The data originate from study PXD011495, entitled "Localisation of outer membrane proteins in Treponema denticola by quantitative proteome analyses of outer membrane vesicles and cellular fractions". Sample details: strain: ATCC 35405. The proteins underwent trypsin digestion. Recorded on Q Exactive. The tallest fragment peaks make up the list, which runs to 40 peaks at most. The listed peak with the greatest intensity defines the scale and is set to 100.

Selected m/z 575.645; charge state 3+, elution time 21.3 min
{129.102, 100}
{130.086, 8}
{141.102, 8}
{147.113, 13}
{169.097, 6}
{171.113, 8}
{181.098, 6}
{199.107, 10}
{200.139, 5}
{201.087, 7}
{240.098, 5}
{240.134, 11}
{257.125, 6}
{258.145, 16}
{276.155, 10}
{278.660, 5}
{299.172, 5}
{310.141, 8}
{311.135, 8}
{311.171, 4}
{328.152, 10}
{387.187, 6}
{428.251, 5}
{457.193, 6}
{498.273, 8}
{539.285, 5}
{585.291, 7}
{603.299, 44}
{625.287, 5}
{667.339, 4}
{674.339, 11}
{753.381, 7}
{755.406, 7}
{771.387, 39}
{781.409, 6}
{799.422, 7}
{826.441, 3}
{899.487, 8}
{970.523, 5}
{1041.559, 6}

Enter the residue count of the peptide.
16 residues in total.

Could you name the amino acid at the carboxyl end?
K (lysine).

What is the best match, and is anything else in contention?
KEAVQQAAKPAPTEEK
How sure: confident

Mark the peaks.
129.102 → y1-H2O
130.086 → y1-NH3
141.102 → int. PA-CO
147.113 → y1
169.097 → int. PA
171.113 → int. AV
181.098 → int. PT-H2O
199.107 → int. PT
200.139 → int. AK
201.087 → int. EA
240.134 → b2-H2O
257.125 → int. QQ
258.145 → b2
276.155 → y2
278.660 → b5 2+
299.172 → int. AVQ
310.141 → int. PTE-H2O
311.171 → b3-H2O
328.152 → int. PTE
387.187 → y3-H2O
428.251 → b4
457.193 → int. PTEE
539.285 → b5-NH3
585.291 → y5-H2O
603.299 → y5
625.287 → int. PAPTEE
667.339 → b6-NH3
674.339 → y6
753.381 → y7-H2O
755.406 → b7
771.387 → y7
826.441 → b8
899.487 → y8
970.523 → y9
1041.559 → y10

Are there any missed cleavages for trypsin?
The number of missed sites is 1: after K1.

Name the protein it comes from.
Pathogen-specific surface antigen, putative (TDE_1511, Q73MJ7), residues 24 to 39.

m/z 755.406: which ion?
Assignment for m/z 755.406: b7, i.e. the first 7 residues (KEAVQQA), charge 1+.